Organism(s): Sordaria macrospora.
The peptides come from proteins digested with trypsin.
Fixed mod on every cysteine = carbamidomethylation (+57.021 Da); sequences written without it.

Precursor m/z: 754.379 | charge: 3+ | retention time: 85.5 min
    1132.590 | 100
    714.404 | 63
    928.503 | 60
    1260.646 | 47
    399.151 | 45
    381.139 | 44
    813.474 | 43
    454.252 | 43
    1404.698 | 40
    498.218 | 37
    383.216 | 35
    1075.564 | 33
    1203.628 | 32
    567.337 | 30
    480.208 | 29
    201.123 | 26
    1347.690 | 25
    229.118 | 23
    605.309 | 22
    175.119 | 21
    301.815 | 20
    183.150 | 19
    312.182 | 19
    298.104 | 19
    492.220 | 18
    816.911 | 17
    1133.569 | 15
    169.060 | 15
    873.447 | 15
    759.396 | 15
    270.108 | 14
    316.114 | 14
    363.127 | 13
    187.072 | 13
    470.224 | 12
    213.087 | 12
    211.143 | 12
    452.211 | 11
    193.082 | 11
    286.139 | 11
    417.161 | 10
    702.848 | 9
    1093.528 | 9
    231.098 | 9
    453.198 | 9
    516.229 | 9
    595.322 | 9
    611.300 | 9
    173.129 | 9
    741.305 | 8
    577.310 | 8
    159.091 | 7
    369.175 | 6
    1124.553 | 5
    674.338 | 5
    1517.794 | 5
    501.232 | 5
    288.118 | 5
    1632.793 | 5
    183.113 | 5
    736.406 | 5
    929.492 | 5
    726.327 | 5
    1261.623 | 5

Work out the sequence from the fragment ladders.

The 3+ precursor ion, m/z 754.379, has neutral mass 2260.115 Da.

Take water plus a proton (19.018) as the start and read the y series from the C-terminus:
y1 175.119: +156.101 = R
y2 312.182: +137.063 = H
y3 383.216: +71.034 = A
y4 454.252: +71.036 = A
y5 567.337: +113.085 = L/I
y6 714.404: +147.067 = F
y7 813.474: +99.070 = V
y8 928.503: +115.029 = D
y9 1075.564: +147.061 = F
y10 1132.590: +57.026 = G
y11 1203.628: +71.038 = A
y12 1260.646: +57.018 = G
y13 1347.690: +87.044 = S
y14 1404.698: +57.008 = G
y15 1517.794: +113.096 = L/I
From the last y ion up to MH+: 743.33 = an unread stretch

Stepping through the b ions from the N-terminus, beginning from a proton (1.007):
b? 187.072: +186.065 = possibly W, or A + D, or E + G
b? 316.114: +129.042 = E
b? 417.161: +101.047 = T
b? 516.229: +99.068 = V

Given the precursor mass, the b ion at 516.229 and the y ion at 1517.794 break bonds that are 228.11 apart: possibly D + L/I, or E + V, or M + P

So far the sequence reads <gap 186.065>ETV<gap 228.11>LGSGAGFDVFLAAHR, with masses in place of the unread parts. L stands for leucine or isoleucine, which have the same mass.

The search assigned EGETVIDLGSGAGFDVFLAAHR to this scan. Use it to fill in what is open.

186.065: EG, 186.064 by calculation
228.11: ID, 228.111 by calculation
Peptide mass: 2260.112 Da (calculated).

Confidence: 0.99
Fragment matches: 169.060 b2-18; 173.129 internal TV-28; 175.119 y1; 183.113 internal TV-18; 187.072 b2; 201.123 internal TV; 213.087 internal ET-18; 229.118 internal ID; 231.098 internal ET; 286.139 internal DLG; 288.118 a3; 298.104 b3-18; 312.182 y2; 316.114 b3; 383.216 y3; 399.151 b4-18; 417.161 b4; 454.252 y4; 498.218 b5-18; 516.229 b5; 567.337 y5; 611.300 b6-18; 674.338 y13^2+; 702.848 y14^2+; 714.404 y6; 726.327 b7-18; 759.396 y15^2+; 813.474 y7; 816.911 y16^2+; 873.447 y17^2+; 928.503 y8; 1075.564 y9; 1132.590 y10; 1203.628 y11; 1260.646 y12; 1347.690 y13; 1404.698 y14; 1517.794 y15; 1632.793 y16